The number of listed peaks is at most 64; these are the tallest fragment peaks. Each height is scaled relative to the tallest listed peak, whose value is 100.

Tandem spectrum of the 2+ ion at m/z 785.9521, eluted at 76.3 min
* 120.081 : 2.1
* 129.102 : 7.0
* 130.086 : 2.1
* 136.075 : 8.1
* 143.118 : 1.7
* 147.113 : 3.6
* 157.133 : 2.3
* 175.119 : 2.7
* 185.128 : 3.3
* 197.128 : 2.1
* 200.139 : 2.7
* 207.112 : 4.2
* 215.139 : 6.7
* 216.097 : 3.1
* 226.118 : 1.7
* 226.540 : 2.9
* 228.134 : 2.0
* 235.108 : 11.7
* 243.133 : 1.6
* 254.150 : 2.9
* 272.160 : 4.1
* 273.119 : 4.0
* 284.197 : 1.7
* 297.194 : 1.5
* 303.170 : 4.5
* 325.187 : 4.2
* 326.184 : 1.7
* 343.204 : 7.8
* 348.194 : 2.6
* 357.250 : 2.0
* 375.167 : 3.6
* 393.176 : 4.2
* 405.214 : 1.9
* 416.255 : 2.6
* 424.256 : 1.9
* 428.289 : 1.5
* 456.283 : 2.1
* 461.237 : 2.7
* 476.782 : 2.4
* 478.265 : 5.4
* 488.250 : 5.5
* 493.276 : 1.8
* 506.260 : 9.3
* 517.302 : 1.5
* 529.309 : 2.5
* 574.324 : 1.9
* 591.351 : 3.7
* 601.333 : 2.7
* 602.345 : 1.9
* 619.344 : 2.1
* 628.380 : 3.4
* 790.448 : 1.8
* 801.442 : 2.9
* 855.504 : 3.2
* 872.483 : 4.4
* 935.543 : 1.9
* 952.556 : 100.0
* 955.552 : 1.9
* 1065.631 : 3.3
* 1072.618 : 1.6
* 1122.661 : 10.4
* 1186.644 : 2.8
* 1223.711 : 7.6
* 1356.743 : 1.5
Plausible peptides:
#1 YALTGIPAGVVSVPAR [secure, 99%]
Modifications: none
Molecular formula: C72H119N19O20
Monoisotopic mass: 1569.8879 Da
Precursor mass error: +1.1 ppm
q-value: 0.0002
Protein match: Peptidase family protein (Ferpe_1344, H9UD28)
Precursor neutral mass: 1569.890 Da
Fragment assignments:
y10 952.556
b2 235.108
y12 1122.661
b5 506.260
imm. Y 136.075
y3 343.204
y13 1223.711
internal-LT 215.139
b5-H2O 488.250
a5 478.265
a2 207.112
internal-PAGV 325.187
internal-LTG 272.160
a6 591.351
y6 628.380
internal-AL 185.128
y11 1065.631
y9 855.504
internal-LTG-H2O 254.150
b6-H2O 601.333
y1 175.119
b3 348.194
y5 529.309
y10(2+) 476.782
internal-AL-CO 157.133
b6 619.344
internal-VP 197.128
internal-AGV 228.134
internal-PAGVV 424.256
internal-PAG 226.118
y3-NH3 326.184

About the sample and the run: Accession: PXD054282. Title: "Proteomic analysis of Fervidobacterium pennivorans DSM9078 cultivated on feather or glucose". Sample origin: Fervidobacterium pennivorans DSM 9078. The protease used was trypsin. Measurements were performed with Orbitrap Exploris 480 as the instrument.